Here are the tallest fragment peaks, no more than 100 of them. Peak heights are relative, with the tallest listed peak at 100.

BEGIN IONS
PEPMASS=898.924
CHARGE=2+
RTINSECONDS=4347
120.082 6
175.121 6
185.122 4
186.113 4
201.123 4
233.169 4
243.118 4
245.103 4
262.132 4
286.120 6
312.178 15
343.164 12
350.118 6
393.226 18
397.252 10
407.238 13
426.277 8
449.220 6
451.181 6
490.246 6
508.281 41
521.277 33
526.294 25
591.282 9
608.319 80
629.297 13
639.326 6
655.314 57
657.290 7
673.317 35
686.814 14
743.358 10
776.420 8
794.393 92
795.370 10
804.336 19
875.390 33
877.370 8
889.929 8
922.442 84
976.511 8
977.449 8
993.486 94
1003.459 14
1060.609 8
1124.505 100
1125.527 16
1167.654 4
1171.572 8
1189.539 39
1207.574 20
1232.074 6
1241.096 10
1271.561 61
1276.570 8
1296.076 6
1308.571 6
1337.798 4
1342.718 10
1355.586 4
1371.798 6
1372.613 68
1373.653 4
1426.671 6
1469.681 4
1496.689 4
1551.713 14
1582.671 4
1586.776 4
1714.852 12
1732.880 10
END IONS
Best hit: (-17.03)-QLSLTM(+15.99)MAQWSQFAR (fairly confident) or (-17.03)-QLSLTMM(+15.99)AQWSQFAR (doubtful)
The fragments leave the site open.
Calculated monoisotopic mass: 1795.8386 Da; Order taken from the database: Q1-S3
Matched peaks, assuming the first:
mz,ion
175.12,y1
393.23,y3
521.28,y4
608.32,y5
794.39,y6
922.44,y7
993.49,y8
1271.56,y10
1372.61,y11
686.81,y11++
743.36,y12++
526.29,b5
673.32,b6
875.39,b8
1003.46,b9
1189.54,b10
1276.57,b11
1551.71,b13
591.28,y5-NH3
1207.57,y10-CH4SO
1355.59,y11-NH3
508.28,b5-H2O
655.31,b6-H2O
889.93,precursor-H2O++
201.12,LS internal
350.12,M(+15.99)MA internal
120.08,imm(F)

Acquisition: The proteins were cleaved with trypsin.